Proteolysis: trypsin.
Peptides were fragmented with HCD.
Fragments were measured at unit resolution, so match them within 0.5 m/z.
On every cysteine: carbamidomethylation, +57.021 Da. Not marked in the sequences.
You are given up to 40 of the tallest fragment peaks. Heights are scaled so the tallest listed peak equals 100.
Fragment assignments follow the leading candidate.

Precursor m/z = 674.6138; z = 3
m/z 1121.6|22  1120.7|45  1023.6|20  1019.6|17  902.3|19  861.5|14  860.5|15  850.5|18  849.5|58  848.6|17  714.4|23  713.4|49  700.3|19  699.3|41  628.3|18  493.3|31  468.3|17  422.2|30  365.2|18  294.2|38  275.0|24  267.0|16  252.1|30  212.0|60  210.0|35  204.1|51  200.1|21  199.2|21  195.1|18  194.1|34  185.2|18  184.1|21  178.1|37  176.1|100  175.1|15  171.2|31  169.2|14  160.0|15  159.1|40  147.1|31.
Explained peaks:
- 147.1: y1
- 294.2: y2
- 365.2: y3
- 422.2: y4
- 493.3: y5
- 713.4: y7
- 860.5: y8
- 1023.6: y9
- 1120.7: y10
- 204.1: b1
- 275.0: b2
- 902.3: b7
- 176.1: a1
- 714.4: y7 iso1
- 1121.6: y10 iso1
Matches:
  (carb)-CACSNHEPYFGYAGAFK [0.90]
Mods: carbamylation on the N-terminus | Elemental formula: C89H120N24O27S2 | Precursor mass error: -0.0 ppm | Bond coverage: 11 of 16 | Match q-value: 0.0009 | Order not fixed by the main ion series: C3-E7, G11-Y12